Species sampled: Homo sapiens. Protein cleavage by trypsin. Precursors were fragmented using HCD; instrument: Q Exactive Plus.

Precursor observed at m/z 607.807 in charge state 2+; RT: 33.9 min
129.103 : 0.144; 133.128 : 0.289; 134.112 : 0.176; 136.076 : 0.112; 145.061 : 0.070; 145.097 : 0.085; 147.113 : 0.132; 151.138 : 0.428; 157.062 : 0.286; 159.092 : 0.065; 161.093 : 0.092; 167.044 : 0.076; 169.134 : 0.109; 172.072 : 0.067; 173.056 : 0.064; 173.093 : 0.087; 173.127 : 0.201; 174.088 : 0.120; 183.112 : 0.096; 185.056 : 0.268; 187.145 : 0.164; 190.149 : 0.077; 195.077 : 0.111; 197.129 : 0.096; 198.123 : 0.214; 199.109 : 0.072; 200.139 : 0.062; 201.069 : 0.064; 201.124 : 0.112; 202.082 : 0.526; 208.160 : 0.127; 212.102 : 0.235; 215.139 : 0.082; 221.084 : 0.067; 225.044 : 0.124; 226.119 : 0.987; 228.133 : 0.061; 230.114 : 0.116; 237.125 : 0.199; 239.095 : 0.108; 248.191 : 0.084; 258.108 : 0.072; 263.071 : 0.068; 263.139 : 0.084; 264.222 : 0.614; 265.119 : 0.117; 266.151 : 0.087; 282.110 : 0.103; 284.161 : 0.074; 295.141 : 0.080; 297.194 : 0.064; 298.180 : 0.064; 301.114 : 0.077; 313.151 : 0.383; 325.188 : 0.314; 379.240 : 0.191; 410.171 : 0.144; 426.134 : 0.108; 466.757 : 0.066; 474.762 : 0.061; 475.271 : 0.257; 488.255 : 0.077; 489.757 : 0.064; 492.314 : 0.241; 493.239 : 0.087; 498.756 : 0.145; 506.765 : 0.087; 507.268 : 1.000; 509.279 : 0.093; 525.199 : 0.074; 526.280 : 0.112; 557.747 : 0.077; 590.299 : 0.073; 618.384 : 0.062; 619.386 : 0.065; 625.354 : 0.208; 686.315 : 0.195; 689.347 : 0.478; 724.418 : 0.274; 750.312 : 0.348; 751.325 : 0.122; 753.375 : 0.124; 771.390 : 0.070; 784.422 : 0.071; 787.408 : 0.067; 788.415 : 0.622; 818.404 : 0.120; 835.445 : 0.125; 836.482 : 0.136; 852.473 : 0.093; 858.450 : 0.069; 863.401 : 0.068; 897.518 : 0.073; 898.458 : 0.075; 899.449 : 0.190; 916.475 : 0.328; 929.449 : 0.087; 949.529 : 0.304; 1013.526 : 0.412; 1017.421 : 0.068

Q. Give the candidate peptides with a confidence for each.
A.
1. SNPQVYM[Oxidation]DIK[Label:2H(4)] - 99%

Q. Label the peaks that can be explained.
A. 133.128 y1-H2O, 134.112 y1-NH3, 136.076 Y immonium, 151.138 y1, 174.088 a2, 185.056 b2-NH3, 202.082 b2, 264.222 y2, 282.110 b3-NH3, 325.188 internal-PQV, 410.171 b4-NH3, 426.134 internal-YM[Oxidation]D, 475.271 y8-CH4SO(2+), 498.756 y8-NH3(2+), 507.268 y8(2+), 525.199 internal-VYM[Oxidation]D, 526.280 y4, 689.347 y5, 724.418 y6-CH4SO, 750.312 internal-PQVYM[Oxidation]D, 771.390 y6-NH3, 788.415 y6, 852.473 y7-CH4SO, 898.458 y7-H2O, 899.449 y7-NH3, 916.475 y7, 949.529 y8-CH4SO, 1013.526 y8

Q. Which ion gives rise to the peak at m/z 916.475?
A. m/z 916.475 = y7; the last 7 residues (QVYMDIK), charge 1+.

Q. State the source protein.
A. Peptidyl-prolyl cis-trans isomerase E (PPIE, Q9UNP9), residues 138 to 147.